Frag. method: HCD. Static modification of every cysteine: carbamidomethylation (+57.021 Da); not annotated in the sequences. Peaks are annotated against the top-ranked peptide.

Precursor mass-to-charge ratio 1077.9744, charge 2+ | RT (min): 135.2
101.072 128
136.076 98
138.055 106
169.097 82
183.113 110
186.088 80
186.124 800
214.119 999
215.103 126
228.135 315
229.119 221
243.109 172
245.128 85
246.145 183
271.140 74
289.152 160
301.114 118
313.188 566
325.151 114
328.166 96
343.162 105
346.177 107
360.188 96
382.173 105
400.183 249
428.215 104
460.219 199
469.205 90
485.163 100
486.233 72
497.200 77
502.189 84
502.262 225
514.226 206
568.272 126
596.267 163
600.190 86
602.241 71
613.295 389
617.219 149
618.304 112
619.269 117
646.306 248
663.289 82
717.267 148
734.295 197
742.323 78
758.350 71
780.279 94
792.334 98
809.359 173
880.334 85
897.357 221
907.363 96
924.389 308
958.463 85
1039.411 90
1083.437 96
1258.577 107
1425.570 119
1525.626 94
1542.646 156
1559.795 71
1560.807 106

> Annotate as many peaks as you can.
246.145: y2 +QV, 360.188: y3 +N, 619.269: y6 +N[+0.9840]GS, 734.295: y7 +D, 897.357: y8 +Y, 1083.437: y9 +W, 1542.646: y13, 214.119: b2 +NV, 313.188: b3 +V, 428.215: b4 +D, 613.295: b6 +GQ, 958.463: b9 +PFT, 1258.577: b11 +NW, 228.135: y2-H2O, 229.119: y2-NH3, 343.162: y3-NH3, 486.233: y5-H2O, 602.241: y6-NH3, 717.267: y7-NH3, 880.334: y8-NH3, 1525.626: y13-NH3, 596.267: b6-NH3, 186.124: a2, 186.088: int GQ, 215.103: int VD, 243.109: int NQ, 245.128: int PF, 301.114: int DGQ, 328.166: int PFT-H2O, 346.177: int PFT, 400.183: int VDGQ, 460.219: int PFTN, 809.359: int PFTNWY, 101.072: Q immonium, 136.076: Y immonium

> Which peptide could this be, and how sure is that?
NVVDGQPFTNWYDN[+0.9840]GSNQV, probability 95%

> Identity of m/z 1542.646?
The peak at m/z 1542.646 comes from y13, that is, the last 13 residues (PFTNWYDNGSNQV), charge 1+.